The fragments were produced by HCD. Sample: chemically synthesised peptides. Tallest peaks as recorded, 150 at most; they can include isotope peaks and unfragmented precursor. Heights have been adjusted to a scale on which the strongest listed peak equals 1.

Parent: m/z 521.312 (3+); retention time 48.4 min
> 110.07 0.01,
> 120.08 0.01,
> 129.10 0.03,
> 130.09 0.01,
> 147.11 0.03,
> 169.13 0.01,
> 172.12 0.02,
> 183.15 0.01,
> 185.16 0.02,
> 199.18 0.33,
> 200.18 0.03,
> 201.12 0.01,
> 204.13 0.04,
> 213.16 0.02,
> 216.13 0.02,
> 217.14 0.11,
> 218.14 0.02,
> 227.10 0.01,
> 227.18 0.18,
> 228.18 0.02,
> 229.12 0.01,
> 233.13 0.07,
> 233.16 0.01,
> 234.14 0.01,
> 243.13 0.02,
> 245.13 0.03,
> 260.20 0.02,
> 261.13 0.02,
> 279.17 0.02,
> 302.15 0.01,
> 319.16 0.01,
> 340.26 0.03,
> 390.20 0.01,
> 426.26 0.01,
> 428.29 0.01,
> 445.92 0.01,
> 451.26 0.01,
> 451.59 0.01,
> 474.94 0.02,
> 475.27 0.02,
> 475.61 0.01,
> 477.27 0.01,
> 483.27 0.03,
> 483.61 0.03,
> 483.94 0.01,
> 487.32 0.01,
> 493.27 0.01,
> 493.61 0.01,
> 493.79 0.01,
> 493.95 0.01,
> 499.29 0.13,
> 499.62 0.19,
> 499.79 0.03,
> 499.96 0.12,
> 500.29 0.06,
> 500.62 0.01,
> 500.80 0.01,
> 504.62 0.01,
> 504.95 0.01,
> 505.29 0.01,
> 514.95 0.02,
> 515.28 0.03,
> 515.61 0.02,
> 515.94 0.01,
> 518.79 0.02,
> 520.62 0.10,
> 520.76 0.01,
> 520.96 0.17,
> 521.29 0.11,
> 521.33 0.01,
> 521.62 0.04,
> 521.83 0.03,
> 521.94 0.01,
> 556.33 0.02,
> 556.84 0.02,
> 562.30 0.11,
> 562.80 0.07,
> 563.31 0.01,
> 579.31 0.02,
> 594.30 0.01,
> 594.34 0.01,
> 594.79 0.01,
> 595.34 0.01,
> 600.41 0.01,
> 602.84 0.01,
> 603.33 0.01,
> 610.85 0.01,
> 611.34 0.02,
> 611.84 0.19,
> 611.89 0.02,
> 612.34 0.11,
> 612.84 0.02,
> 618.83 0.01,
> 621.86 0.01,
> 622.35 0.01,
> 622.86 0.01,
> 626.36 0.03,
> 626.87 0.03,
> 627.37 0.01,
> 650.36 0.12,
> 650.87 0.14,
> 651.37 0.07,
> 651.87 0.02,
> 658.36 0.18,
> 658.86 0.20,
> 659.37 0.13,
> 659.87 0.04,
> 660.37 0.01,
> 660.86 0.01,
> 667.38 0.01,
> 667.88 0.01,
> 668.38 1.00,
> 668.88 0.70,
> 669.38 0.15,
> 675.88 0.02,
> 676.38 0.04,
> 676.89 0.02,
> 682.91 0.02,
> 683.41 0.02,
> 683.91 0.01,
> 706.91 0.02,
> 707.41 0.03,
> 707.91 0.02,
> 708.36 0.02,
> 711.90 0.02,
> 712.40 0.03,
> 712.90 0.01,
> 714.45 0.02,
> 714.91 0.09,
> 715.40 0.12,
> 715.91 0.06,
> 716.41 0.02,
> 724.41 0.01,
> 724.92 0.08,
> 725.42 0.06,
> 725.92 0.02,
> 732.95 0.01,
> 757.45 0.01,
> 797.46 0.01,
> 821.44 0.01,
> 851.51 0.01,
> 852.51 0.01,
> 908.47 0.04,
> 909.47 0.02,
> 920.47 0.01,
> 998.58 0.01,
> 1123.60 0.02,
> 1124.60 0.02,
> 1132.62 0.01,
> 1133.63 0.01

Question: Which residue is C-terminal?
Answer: Lysine, symbol K.

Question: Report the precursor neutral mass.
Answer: 1560.914 Da [(m/z − 1.00728) × 3].

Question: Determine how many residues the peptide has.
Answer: Its length is 14 residues.

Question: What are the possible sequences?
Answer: LILVSKSLEFLDGK
Probability: 0.99

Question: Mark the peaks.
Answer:
- 120.08: Imm-F
- 129.10: y1-H2O
- 130.09: y1-NH3
- 147.11: y1
- 185.16: LV-CO internal
- 199.18: a2
- 200.18: a2 isotope
- 201.12: SL internal
- 204.13: y2
- 213.16: LV internal
- 216.13: SK internal
- 227.18: b2
- 228.18: b2 isotope
- 229.12: LD internal
- 243.13: LE internal
- 319.16: y3
- 340.26: b3
- 390.20: LEF internal
- 428.29: LVSK internal
- 445.92: y12 3+
- 518.79: y9 2+
- 562.30: y10 2+
- 562.80: y10 2+ isotope
- 563.31: y10 2+ 2nd isotope
- 579.31: y5
- 602.84: y11-H2O 2+
- 611.84: y11 2+
- 612.34: y11 2+ isotope
- 612.84: y11 2+ 2nd isotope
- 668.38: y12 2+
- 668.88: y12 2+ isotope
- 669.38: y12 2+ 2nd isotope
- 708.36: y6
- 724.92: y13 2+
- 725.42: y13 2+ isotope
- 725.92: y13 2+ 2nd isotope
- 821.44: y7
- 908.47: y8
- 909.47: y8 isotope
- 1123.60: y10
- 1124.60: y10 isotope